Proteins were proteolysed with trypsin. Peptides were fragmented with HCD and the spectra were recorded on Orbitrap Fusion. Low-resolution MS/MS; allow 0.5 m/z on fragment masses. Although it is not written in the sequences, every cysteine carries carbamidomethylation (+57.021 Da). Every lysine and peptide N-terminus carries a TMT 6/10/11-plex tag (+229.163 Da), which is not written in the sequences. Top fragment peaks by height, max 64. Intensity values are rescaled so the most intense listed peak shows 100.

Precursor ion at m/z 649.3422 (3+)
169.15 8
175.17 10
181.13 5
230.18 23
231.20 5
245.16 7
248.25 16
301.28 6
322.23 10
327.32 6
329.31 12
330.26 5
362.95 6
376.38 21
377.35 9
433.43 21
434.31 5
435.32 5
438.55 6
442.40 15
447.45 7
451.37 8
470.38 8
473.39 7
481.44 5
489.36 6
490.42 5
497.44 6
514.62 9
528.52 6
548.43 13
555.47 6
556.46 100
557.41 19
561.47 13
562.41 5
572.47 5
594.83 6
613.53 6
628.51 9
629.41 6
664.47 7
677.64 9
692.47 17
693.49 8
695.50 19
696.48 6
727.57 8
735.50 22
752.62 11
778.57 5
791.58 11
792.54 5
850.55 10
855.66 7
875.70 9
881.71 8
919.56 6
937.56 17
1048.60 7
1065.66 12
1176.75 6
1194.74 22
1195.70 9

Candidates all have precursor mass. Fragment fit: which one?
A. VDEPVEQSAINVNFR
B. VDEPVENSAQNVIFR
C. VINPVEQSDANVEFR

Option C: VINPVEQSDANVEFR.

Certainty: confident, 99%
Matched peaks: [(556.46, "b3"), (735.50, "y6"), (1194.74, "y10"), (433.43, "y3-H2O"), (557.41, "b3 13C"), (937.56, "y8"), (442.40, "b2"), (1065.66, "y9"), (329.31, "b1"), (752.62, "b5"), (322.23, "y2"), (175.17, "y1"), (850.55, "y7"), (1195.70, "y10 13C"), (451.37, "y3"), (881.71, "b6"), (1048.60, "y9-NH3"), (664.47, "y5"), (919.56, "y8-H2O"), (301.28, "a1"), (528.52, "a3")]